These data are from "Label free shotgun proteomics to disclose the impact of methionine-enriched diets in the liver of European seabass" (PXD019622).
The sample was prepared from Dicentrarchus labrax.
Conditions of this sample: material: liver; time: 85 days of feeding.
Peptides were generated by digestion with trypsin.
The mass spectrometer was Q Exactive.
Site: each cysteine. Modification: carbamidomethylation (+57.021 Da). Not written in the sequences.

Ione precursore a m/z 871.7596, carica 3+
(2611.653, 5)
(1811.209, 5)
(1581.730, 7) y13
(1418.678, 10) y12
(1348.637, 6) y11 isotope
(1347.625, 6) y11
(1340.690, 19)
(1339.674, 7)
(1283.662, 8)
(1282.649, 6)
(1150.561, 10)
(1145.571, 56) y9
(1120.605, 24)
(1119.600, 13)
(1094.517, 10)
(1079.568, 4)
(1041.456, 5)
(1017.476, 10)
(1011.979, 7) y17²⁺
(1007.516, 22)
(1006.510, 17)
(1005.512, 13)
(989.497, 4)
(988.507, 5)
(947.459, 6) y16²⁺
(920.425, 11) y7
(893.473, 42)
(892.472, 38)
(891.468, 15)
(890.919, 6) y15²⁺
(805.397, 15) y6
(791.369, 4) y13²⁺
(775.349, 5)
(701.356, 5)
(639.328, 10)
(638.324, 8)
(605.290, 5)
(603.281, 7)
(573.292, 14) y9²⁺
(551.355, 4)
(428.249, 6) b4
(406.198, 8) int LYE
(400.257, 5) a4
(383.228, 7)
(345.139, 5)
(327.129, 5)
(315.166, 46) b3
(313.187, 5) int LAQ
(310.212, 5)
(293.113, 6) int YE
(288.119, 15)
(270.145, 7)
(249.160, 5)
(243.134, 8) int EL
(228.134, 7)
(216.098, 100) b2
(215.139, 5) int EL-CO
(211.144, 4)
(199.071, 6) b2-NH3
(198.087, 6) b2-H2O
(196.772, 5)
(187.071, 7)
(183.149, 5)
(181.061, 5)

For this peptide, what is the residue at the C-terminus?
It is lysine (K).

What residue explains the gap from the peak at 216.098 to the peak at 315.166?
Between the peaks lies a gap of 99.068, matching valine (V), for which the residue mass is 99.068.

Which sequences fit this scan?
TNVLYELAQYASDPKDQENMRK
Conf.: almost certain

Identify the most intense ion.
Peak m/z 216.098 -> b2: the first 2 residues (TN), charge 1+.

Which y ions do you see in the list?
y6, y7, y9, y11, y12, y13, y15, y16 and y17.